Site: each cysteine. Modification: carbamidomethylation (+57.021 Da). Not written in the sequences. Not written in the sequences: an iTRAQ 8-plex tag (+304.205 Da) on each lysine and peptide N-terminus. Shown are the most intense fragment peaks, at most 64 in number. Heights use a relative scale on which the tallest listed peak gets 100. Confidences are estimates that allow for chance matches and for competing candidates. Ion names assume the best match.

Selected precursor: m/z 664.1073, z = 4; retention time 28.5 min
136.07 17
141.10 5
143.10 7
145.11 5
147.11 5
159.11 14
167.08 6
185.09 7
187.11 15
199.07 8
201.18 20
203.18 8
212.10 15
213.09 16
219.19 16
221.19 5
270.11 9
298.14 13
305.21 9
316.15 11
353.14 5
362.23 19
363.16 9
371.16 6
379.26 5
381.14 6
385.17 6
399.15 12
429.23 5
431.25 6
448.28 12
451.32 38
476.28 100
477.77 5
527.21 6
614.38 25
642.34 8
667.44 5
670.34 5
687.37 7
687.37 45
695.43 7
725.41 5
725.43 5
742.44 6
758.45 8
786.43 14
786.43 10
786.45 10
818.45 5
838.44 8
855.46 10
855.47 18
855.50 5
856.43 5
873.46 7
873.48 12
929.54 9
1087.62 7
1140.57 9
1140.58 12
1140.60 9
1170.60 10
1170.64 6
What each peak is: 476.28: b2 | 687.37: b4 | 451.32: y1 | 614.38: y2 | 362.23: b1 | 855.47: b6-H2O | 136.07: immonium Y | 213.09: int. PD | 212.10: int. NP | 187.11: int. VS | 298.14: int. SVE-H2O | 1140.58: y7 | 399.15: int. PDGE | 448.28: a2 | 316.15: int. SVE | 1170.60: b9-H2O | 786.43: b5 | 527.21: int. PDGEQ | 742.44: y3 | 725.41: y3-NH3 | 429.23: int. ESVI
Putative peptide: GNPNVSVESVILPDGEQYK 0.99
Modified residues: only the fixed ones | Elemental formula: C103[13C]14H189N29[15N]2O38 | Mass error: -8.3 ppm | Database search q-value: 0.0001 | Protein's organism: Arachis hypogaea | Order taken from the database: P3-N4, S6-L12, P13-E16

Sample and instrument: Biological source: Arachis hypogaea. The sample: run type: fraction series; material: shell; extract: high-pH reversed-phase peptide fraction; itraq channels: mixed treatment conditions. Digestion protease: trypsin. The peptides were measured on TripleTOF 5600.